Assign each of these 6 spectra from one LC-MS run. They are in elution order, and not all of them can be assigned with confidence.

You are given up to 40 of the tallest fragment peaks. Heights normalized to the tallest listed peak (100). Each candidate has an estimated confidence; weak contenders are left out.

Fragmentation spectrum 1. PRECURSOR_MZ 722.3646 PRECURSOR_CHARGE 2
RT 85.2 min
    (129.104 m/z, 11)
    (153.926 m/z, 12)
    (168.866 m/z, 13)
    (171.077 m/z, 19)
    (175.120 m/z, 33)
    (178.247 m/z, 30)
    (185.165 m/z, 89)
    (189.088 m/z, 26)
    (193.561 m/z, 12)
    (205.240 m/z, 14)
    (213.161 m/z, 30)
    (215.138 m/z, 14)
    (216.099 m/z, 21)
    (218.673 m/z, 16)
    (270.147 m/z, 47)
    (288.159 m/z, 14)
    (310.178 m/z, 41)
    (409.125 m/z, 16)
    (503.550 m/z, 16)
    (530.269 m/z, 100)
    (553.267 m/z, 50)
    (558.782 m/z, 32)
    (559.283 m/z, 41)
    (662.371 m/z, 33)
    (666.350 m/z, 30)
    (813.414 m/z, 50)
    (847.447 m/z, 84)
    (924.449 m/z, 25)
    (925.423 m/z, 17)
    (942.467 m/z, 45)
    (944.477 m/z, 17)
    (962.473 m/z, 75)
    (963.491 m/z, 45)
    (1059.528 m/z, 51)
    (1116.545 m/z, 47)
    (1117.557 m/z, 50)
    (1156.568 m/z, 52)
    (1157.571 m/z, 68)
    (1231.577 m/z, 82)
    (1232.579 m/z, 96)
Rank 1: IVDGPN[Deamidated]GQTC[Carbamidomethyl]ILR (99%)
Intensity explained: 58%
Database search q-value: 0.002
Annotation:
    (129.104 m/z, 11) "none"
    (153.926 m/z, 12) "none"
    (168.866 m/z, 13) "none"
    (171.077 m/z, 19) "none"
    (175.120 m/z, 33) "y1"
    (178.247 m/z, 30) "none"
    (185.165 m/z, 89) "a2"
    (189.088 m/z, 26) "none"
    (193.561 m/z, 12) "none"
    (205.240 m/z, 14) "none"
    (213.161 m/z, 30) "b2"
    (215.138 m/z, 14) "none"
    (216.099 m/z, 21) "none"
    (218.673 m/z, 16) "none"
    (270.147 m/z, 47) "none"
    (288.159 m/z, 14) "none"
    (310.178 m/z, 41) "b3-H2O"
    (409.125 m/z, 16) "none"
    (503.550 m/z, 16) "none"
    (530.269 m/z, 100) "y9²⁺"
    (553.267 m/z, 50) "none"
    (558.782 m/z, 32) "y10²⁺"
    (559.283 m/z, 41) "y10²⁺ M+1"
    (662.371 m/z, 33) "y5"
    (666.350 m/z, 30) "none"
    (813.414 m/z, 50) "none"
    (847.447 m/z, 84) "y7"
    (924.449 m/z, 25) "none"
    (925.423 m/z, 17) "none"
    (942.467 m/z, 45) "none"
    (944.477 m/z, 17) "y8-H2O"
    (962.473 m/z, 75) "y8"
    (963.491 m/z, 45) "none"
    (1059.528 m/z, 51) "y9"
    (1116.545 m/z, 47) "y10"
    (1117.557 m/z, 50) "y10 M+1"
    (1156.568 m/z, 52) "none"
    (1157.571 m/z, 68) "none"
    (1231.577 m/z, 82) "y11"
    (1232.579 m/z, 96) "y11 M+1"

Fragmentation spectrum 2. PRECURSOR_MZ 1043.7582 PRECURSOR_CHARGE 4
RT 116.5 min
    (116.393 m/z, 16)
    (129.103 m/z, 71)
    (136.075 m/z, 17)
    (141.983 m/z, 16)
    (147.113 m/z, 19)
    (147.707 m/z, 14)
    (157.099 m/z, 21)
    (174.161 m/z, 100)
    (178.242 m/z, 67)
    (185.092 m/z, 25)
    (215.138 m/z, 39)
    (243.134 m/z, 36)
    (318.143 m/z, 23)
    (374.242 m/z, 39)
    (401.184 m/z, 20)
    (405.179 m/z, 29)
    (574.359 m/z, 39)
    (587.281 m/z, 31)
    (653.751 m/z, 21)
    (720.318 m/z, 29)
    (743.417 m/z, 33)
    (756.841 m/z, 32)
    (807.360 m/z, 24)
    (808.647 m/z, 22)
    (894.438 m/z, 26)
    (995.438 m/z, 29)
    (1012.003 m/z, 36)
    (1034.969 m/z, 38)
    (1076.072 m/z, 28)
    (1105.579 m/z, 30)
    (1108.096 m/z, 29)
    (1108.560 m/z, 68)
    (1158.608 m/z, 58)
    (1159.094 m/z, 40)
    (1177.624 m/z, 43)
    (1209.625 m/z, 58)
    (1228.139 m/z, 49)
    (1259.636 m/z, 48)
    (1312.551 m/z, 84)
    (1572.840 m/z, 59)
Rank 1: IEPGYSSIDSSTTTDVTTTGFYM[Oxidation]KPLEKDDSTITVNIK picked at isotope +1 (55%); alternatively none of these (45%)
Annotation:
    (116.393 m/z, 16) "none"
    (129.103 m/z, 71) "y1-H2O"
    (136.075 m/z, 17) "imm. Y"
    (141.983 m/z, 16) "none"
    (147.113 m/z, 19) "y1"
    (147.707 m/z, 14) "none"
    (157.099 m/z, 21) "none"
    (174.161 m/z, 100) "none"
    (178.242 m/z, 67) "none"
    (185.092 m/z, 25) "none"
    (215.138 m/z, 39) "a2"
    (243.134 m/z, 36) "b2"
    (318.143 m/z, 23) "none"
    (374.242 m/z, 39) "y3"
    (401.184 m/z, 20) "none"
    (405.179 m/z, 29) "PGYS internal"
    (574.359 m/z, 39) "y5"
    (587.281 m/z, 31) "none"
    (653.751 m/z, 21) "none"
    (720.318 m/z, 29) "none"
    (743.417 m/z, 33) "none"
    (756.841 m/z, 32) "none"
    (807.360 m/z, 24) "none"
    (808.647 m/z, 22) "none"
    (894.438 m/z, 26) "none"
    (995.438 m/z, 29) "none"
    (1012.003 m/z, 36) "none"
    (1034.969 m/z, 38) "none"
    (1076.072 m/z, 28) "none"
    (1105.579 m/z, 30) "y10"
    (1108.096 m/z, 29) "none"
    (1108.560 m/z, 68) "none"
    (1158.608 m/z, 58) "y20²⁺"
    (1159.094 m/z, 40) "none"
    (1177.624 m/z, 43) "none"
    (1209.625 m/z, 58) "none"
    (1228.139 m/z, 49) "none"
    (1259.636 m/z, 48) "y22²⁺"
    (1312.551 m/z, 84) "none"
    (1572.840 m/z, 59) "y14"

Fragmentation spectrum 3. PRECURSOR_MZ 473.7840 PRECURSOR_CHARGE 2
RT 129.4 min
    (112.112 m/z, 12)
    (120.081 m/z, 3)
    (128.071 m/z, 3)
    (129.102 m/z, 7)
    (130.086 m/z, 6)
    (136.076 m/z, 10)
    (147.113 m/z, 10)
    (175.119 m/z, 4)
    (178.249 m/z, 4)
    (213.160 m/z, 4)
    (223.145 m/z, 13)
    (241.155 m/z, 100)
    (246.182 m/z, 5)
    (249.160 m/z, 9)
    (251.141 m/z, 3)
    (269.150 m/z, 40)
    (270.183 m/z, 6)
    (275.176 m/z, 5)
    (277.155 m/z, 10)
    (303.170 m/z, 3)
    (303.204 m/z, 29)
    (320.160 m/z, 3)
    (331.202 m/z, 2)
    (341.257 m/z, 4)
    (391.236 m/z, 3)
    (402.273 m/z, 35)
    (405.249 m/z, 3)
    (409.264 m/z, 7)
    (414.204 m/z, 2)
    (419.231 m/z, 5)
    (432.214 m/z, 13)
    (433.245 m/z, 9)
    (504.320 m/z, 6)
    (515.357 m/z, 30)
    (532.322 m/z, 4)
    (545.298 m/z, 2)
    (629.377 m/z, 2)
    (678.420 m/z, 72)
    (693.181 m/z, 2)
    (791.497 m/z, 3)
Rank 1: [Delta:H(2)C(2)]-ELYIVGVK (85%); alternatively none of these (15%)
Intensity explained: 83%
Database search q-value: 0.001
Annotation:
    (112.112 m/z, 12) "none"
    (120.081 m/z, 3) "none"
    (128.071 m/z, 3) "a1"
    (129.102 m/z, 7) "y1-H2O"
    (130.086 m/z, 6) "y1-NH3"
    (136.076 m/z, 10) "imm. Y"
    (147.113 m/z, 10) "y1"
    (175.119 m/z, 4) "none"
    (178.249 m/z, 4) "none"
    (213.160 m/z, 4) "IV internal"
    (223.145 m/z, 13) "none"
    (241.155 m/z, 100) "a2"
    (246.182 m/z, 5) "y2"
    (249.160 m/z, 9) "LY-CO internal"
    (251.141 m/z, 3) "b2-H2O"
    (269.150 m/z, 40) "b2"
    (270.183 m/z, 6) "IVG internal"
    (275.176 m/z, 5) "none"
    (277.155 m/z, 10) "LY internal"
    (303.170 m/z, 3) "none"
    (303.204 m/z, 29) "y3"
    (320.160 m/z, 3) "none"
    (331.202 m/z, 2) "y6-NH3²⁺"
    (341.257 m/z, 4) "none"
    (391.236 m/z, 3) "none"
    (402.273 m/z, 35) "y4"
    (405.249 m/z, 3) "none"
    (409.264 m/z, 7) "none"
    (414.204 m/z, 2) "b3-H2O"
    (419.231 m/z, 5) "none"
    (432.214 m/z, 13) "b3"
    (433.245 m/z, 9) "YIVG internal"
    (504.320 m/z, 6) "none"
    (515.357 m/z, 30) "y5"
    (532.322 m/z, 4) "none"
    (545.298 m/z, 2) "b4"
    (629.377 m/z, 2) "none"
    (678.420 m/z, 72) "y6"
    (693.181 m/z, 2) "none"
    (791.497 m/z, 3) "y7"

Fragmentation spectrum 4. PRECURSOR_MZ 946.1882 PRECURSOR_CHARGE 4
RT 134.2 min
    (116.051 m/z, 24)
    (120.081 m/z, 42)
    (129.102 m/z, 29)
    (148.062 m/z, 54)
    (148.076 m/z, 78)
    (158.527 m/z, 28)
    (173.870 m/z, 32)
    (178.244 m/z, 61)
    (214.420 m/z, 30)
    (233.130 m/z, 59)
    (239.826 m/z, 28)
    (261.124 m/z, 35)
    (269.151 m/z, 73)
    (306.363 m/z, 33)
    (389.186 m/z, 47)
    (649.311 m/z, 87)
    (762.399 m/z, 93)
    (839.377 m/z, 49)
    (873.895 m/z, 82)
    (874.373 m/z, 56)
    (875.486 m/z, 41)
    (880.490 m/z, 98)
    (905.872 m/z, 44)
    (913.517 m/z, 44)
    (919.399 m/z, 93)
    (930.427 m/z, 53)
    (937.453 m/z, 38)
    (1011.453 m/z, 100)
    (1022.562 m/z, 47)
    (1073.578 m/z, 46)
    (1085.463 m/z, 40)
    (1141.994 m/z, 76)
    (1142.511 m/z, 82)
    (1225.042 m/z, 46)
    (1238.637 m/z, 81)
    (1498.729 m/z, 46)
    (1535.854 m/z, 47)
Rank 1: TSTPGHC[Carbamidomethyl]IDAHSAEVNC[Carbamidomethyl]LAFNPYSEFILATGSADK picked at isotope +1 (90%)
Intensity explained: 38%
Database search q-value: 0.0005
Annotation:
    (116.051 m/z, 24) "none"
    (120.081 m/z, 42) "imm. F"
    (129.102 m/z, 29) "y1-H2O"
    (148.062 m/z, 54) "none"
    (148.076 m/z, 78) "none"
    (158.527 m/z, 28) "none"
    (173.870 m/z, 32) "none"
    (178.244 m/z, 61) "none"
    (214.420 m/z, 30) "none"
    (233.130 m/z, 59) "none"
    (239.826 m/z, 28) "none"
    (261.124 m/z, 35) "none"
    (269.151 m/z, 73) "none"
    (306.363 m/z, 33) "none"
    (389.186 m/z, 47) "none"
    (649.311 m/z, 87) "y7"
    (762.399 m/z, 93) "y8"
    (839.377 m/z, 49) "b16²⁺"
    (873.895 m/z, 82) "none"
    (874.373 m/z, 56) "none"
    (875.486 m/z, 41) "y9"
    (880.490 m/z, 98) "none"
    (905.872 m/z, 44) "none"
    (913.517 m/z, 44) "none"
    (919.399 m/z, 93) "b17²⁺"
    (930.427 m/z, 53) "none"
    (937.453 m/z, 38) "none"
    (1011.453 m/z, 100) "b19²⁺"
    (1022.562 m/z, 47) "y10"
    (1073.578 m/z, 46) "none"
    (1085.463 m/z, 40) "none"
    (1141.994 m/z, 76) "b21²⁺"
    (1142.511 m/z, 82) "none"
    (1225.042 m/z, 46) "none"
    (1238.637 m/z, 81) "y12"
    (1498.729 m/z, 46) "y14"
    (1535.854 m/z, 47) "none"

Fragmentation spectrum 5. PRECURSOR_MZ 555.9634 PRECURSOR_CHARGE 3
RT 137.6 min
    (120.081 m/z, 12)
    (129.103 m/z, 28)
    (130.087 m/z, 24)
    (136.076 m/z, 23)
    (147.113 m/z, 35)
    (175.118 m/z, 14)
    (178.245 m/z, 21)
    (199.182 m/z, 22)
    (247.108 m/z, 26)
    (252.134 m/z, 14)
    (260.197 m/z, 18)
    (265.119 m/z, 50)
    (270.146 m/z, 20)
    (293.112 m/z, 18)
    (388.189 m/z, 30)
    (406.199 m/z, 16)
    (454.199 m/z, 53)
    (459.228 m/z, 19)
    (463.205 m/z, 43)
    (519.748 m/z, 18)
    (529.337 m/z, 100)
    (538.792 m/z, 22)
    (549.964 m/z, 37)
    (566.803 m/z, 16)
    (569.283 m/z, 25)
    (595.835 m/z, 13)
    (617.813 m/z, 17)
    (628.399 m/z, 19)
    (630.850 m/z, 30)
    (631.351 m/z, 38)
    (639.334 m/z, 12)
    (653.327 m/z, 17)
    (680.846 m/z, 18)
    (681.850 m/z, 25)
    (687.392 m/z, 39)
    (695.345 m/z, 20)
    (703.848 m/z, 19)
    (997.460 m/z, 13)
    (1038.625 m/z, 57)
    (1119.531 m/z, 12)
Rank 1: EYLALPAEIVPATIK with a calcium ion in place of two protons (+37.947 Da) (unlocalised) (90%)
Annotation:
    (120.081 m/z, 12) "none"
    (129.103 m/z, 28) "y1-H2O"
    (130.087 m/z, 24) "y1-NH3"
    (136.076 m/z, 23) "imm. Y"
    (147.113 m/z, 35) "y1"
    (175.118 m/z, 14) "none"
    (178.245 m/z, 21) "none"
    (199.182 m/z, 22) "none"
    (247.108 m/z, 26) "none"
    (252.134 m/z, 14) "PAT-H2O internal"
    (260.197 m/z, 18) "y2"
    (265.119 m/z, 50) "a2"
    (270.146 m/z, 20) "PAT internal"
    (293.112 m/z, 18) "b2"
    (388.189 m/z, 30) "b3-H2O"
    (406.199 m/z, 16) "b3"
    (454.199 m/z, 53) "none"
    (459.228 m/z, 19) "b4-H2O"
    (463.205 m/z, 43) "none"
    (519.748 m/z, 18) "none"
    (529.337 m/z, 100) "y5"
    (538.792 m/z, 22) "y10²⁺"
    (549.964 m/z, 37) "precursor-H2O³⁺"
    (566.803 m/z, 16) "none"
    (569.283 m/z, 25) "none"
    (595.835 m/z, 13) "none"
    (617.813 m/z, 17) "none"
    (628.399 m/z, 19) "y6"
    (630.850 m/z, 30) "y12²⁺"
    (631.351 m/z, 38) "y12²⁺ M+1"
    (639.334 m/z, 12) "none"
    (653.327 m/z, 17) "none"
    (680.846 m/z, 18) "none"
    (681.850 m/z, 25) "none"
    (687.392 m/z, 39) "y13²⁺"
    (695.345 m/z, 20) "none"
    (703.848 m/z, 19) "none"
    (997.460 m/z, 13) "none"
    (1038.625 m/z, 57) "none"
    (1119.531 m/z, 12) "b10-H2O"

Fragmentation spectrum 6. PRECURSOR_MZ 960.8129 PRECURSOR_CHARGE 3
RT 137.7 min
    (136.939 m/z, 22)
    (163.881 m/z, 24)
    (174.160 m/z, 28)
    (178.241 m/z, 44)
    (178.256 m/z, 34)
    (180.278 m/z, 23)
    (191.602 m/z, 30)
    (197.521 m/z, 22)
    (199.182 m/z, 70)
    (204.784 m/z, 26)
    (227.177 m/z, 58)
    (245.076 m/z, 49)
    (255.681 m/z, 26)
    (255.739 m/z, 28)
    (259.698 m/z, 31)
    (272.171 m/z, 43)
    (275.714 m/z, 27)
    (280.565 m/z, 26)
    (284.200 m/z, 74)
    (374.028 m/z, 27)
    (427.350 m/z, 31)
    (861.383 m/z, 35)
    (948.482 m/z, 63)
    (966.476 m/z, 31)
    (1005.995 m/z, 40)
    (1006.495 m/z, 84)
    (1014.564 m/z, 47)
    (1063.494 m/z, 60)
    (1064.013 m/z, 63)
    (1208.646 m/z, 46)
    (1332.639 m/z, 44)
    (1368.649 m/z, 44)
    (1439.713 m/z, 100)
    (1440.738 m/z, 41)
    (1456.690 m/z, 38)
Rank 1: IIGIDEIDN[Deamidated]GGGTAIAC[Carbamidomethyl]GHDLTSIVNPR picked at isotope +1 (90%)
Intensity explained: 54%
Annotation:
    (136.939 m/z, 22) "none"
    (163.881 m/z, 24) "none"
    (174.160 m/z, 28) "none"
    (178.241 m/z, 44) "none"
    (178.256 m/z, 34) "none"
    (180.278 m/z, 23) "none"
    (191.602 m/z, 30) "none"
    (197.521 m/z, 22) "none"
    (199.182 m/z, 70) "a2"
    (204.784 m/z, 26) "none"
    (227.177 m/z, 58) "b2"
    (245.076 m/z, 49) "none"
    (255.681 m/z, 26) "none"
    (255.739 m/z, 28) "none"
    (259.698 m/z, 31) "none"
    (272.171 m/z, 43) "y2"
    (275.714 m/z, 27) "none"
    (280.565 m/z, 26) "none"
    (284.200 m/z, 74) "b3"
    (374.028 m/z, 27) "none"
    (427.350 m/z, 31) "none"
    (861.383 m/z, 35) "none"
    (948.482 m/z, 63) "y19²⁺"
    (966.476 m/z, 31) "b9-H2O"
    (1005.995 m/z, 40) "y20²⁺"
    (1006.495 m/z, 84) "y20²⁺ M+1"
    (1014.564 m/z, 47) "y9"
    (1063.494 m/z, 60) "y21²⁺"
    (1064.013 m/z, 63) "none"
    (1208.646 m/z, 46) "y11"
    (1332.639 m/z, 44) "none"
    (1368.649 m/z, 44) "y12"
    (1439.713 m/z, 100) "y13"
    (1440.738 m/z, 41) "b15"
    (1456.690 m/z, 38) "none"

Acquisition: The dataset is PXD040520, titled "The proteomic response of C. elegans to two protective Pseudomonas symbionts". The sample derives from Caenorhabditis elegans. The study asks how two protective Pseudomonas isolates from the natural C. elegans microbiota change the host proteome. Wild-type worms were raised on peptone-free medium plates with lawns of P. lurida MYb11, P. fluorescens MYb115 or the control E. coli OP50, and were harvested as young adults, with four biological replicates per diet. Experimental condition: material: whole body; genotype: wild type; treatment: Escherichia coli OP50 (control); time: 12 h post L4 (young adult); medium: peptone-free medium plates. Peptides were generated by digestion with trypsin. Precursors were fragmented using HCD; instrument: Orbitrap Fusion Lumos.